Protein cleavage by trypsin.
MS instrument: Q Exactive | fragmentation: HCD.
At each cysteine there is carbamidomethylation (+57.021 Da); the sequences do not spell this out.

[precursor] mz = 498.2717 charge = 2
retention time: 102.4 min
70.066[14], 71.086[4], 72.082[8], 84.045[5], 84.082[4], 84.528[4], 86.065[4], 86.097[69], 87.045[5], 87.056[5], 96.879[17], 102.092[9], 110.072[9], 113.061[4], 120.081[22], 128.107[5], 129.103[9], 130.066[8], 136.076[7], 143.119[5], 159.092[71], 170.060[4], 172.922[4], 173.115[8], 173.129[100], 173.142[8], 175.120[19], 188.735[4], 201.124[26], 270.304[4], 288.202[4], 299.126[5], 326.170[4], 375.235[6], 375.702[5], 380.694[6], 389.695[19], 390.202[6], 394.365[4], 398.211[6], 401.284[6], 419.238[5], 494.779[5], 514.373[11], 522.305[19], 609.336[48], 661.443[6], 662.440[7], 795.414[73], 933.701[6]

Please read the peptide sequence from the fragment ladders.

The neutral mass calculated from the precursor m/z 498.2717 and charge 2+ is 994.529 Da.

We read the y series from the C-terminus, starting from water plus a proton (19.018):
y1 175.120: +156.102 = R
y2 288.202: +113.082 = L/I
y3 375.235: +87.033 = S
y4 522.305: +147.070 = F
y5 609.336: +87.031 = S
y6 795.414: +186.078 = W
Last y ion to whole peptide (MH+): 200.12 = a gap consistent with L/I + S, or T + V

Sequence with mass gaps: [gap 200.12]WSFSLR. L = Leu or Ile.

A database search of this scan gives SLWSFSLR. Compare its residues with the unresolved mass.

The gap of 200.12 is SL, calculated 200.116.
Its calculated mass is 994.524 Da, and the precursor gives 994.529.

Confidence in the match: 99%
Peak labels:
  86.097 immonium L/I
  120.081 immonium F
  159.092 immonium W
  173.129 a2
  175.120 y1
  201.124 b2
  288.202 y2
  375.235 y3
  389.695 y6-NH3++
  398.211 y6++
  522.305 y4
  609.336 y5
  795.414 y6